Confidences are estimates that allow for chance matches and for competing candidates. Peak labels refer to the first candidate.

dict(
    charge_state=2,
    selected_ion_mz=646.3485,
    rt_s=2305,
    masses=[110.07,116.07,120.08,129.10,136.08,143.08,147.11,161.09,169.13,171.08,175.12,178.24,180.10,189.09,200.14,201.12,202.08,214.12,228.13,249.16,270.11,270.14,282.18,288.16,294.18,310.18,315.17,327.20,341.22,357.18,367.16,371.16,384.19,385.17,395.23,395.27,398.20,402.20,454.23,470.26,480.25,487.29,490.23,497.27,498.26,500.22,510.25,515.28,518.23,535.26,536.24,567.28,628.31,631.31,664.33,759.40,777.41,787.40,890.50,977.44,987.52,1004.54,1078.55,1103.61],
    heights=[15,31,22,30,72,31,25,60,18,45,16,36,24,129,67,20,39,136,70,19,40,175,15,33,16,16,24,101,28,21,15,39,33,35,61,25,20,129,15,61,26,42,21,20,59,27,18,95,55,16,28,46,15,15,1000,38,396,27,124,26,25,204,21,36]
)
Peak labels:
- 147.11: y1
- 294.18: y2
- 395.23: y3
- 510.25: y4
- 567.28: y5
- 664.33: y6
- 777.41: y7
- 890.50: y8
- 1004.54: y9
- 1103.61: y10
- 189.09: b2
- 288.16: b3
- 402.20: b4
- 515.28: b5
- 129.10: y1-H2O
- 759.40: y7-H2O
- 987.52: y9-NH3
- 171.08: b2-H2O
- 270.14: b3-H2O
- 384.19: b4-H2O
- 385.17: b4-NH3
- 497.27: b5-H2O
- 498.26: b5-NH3
- 161.09: a2
- 487.29: a5
- 200.14: internal-NI-CO
- 201.12: internal-TV
- 214.12: internal-VN
- 228.13: internal-NI
- 270.11: internal-PGD
- 315.17: internal-TVN
- 327.20: internal-VNI
- 341.22: internal-NII
- 371.16: internal-PGDT
- 518.23: internal-PGDTF
- 120.08: imm. F
Peptide candidates: {"STVNIIPGDTFK": 0.99}
Modified residues: none; Elemental formula: C58H94N14O19; Mass error: +0.4 ppm; Intensity explained: 83%; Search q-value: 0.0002; Neutral mass: 1290.682 Da; Specificity: one end was not made by the enzyme

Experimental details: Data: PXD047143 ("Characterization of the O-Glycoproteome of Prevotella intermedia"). Species: Prevotella intermedia ATCC 25611 = DSM 20706. The sample: strain: ATCC 25611. enzyme=trypsin. Acquired on Orbitrap Fusion Lumos.